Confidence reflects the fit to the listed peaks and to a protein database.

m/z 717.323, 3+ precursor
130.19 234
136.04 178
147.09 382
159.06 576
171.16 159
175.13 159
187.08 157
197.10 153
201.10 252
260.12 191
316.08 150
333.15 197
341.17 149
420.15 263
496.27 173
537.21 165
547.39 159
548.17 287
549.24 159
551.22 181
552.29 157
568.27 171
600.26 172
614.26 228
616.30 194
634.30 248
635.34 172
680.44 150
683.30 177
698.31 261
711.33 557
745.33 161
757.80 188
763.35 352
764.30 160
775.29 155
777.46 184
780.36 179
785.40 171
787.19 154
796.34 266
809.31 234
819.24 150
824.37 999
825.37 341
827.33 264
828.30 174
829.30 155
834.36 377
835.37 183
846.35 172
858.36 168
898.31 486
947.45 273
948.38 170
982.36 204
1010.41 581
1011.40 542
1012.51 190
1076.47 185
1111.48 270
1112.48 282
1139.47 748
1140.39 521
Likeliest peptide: FREDYLWELAEM[Oxidation]MSGEK, 80%; FREDYLWELAEMM[Oxidation]SGEK, 20%
Organism: Trichodesmium erythraeum
Observed mass: 2148.947 Da
Assigned peaks (best match):
b6: 824.37
b8: 1139.47
b7: 1010.41
imm W: 159.06
y8: 898.31
y1: 147.09
b6 isotope: 825.37
b4: 548.17
a6: 796.34
y7: 827.33
y4: 420.15
y6: 698.31
y7-H2O: 809.31
y3: 333.15
y5: 551.22
imm Y: 136.04
a5: 683.30
y7 isotope: 828.30
y3-NH3: 316.08

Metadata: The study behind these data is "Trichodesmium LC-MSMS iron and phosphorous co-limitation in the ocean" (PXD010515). The sample was taken from Trichodesmium erythraeum IMS101. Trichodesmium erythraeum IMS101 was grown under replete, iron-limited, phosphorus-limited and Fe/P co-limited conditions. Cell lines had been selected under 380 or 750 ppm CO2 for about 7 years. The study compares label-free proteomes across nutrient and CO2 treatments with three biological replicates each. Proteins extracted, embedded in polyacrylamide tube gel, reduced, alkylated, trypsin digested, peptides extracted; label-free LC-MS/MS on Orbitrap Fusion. Proteolytic enzyme: trypsin. The mass spectrometer used for acquisition was Orbitrap Fusion. Fragments were measured at unit resolution, so match them within 0.5 m/z.